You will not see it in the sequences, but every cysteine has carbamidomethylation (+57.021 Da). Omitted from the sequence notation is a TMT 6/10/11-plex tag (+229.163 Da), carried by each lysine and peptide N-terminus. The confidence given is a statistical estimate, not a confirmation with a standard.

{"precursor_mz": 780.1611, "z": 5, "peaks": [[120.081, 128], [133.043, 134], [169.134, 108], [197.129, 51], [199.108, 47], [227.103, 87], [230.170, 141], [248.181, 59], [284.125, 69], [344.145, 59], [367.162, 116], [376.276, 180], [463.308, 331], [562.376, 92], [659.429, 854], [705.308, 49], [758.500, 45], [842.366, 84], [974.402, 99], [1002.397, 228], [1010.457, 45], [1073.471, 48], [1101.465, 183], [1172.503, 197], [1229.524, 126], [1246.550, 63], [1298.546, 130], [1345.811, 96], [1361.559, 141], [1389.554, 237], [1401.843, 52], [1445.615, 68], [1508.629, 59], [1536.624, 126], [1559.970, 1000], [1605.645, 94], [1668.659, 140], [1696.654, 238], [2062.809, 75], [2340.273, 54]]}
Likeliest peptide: ACEDHCVAGCFCPEGTVLDDIGQTGCVPVSK
Estimated probability: 0.90
Precursor error: -0.6 ppm
Explained intensity: 71%
Source protein: Mucin-5AC (MUC5AC, P98088)
Organism: Homo sapiens
Measured neutral mass: 3895.769 Da
Order not shown by the fragments: A1-D4, P13-C26
Explained peaks: 376.276 is y1, 463.308 is y2, 562.376 is y3, 659.429 is y4, 758.500 is y5, 705.308 is b4, 842.366 is b5, 1002.397 is b6, 1101.465 is b7, 1172.503 is b8, 1229.524 is b9, 1389.554 is b10, 1536.624 is b11, 1696.654 is b12, 2062.809 is b16-18, 974.402 is a6, 1073.471 is a7, 1361.559 is a10, 1508.629 is a11, 1668.659 is a12, 169.134 is int(VP-28), 197.129 is int(VP), 199.108 is int(PE-28), 227.103 is int(PE), 284.125 is int(PEG), 344.145 is int(LDD), 120.081 is immonium F, 133.043 is immonium C(cam), 230.170 is tag ion

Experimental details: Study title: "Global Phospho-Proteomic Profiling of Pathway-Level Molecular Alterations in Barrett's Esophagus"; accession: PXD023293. The sample originates from Homo sapiens. Cleaved with trypsin. Mass spectrometer used: Q Exactive HF-X. These are deconvoluted peaks, so an ion of higher charge, the precursor included, can appear at its 1+ m/z.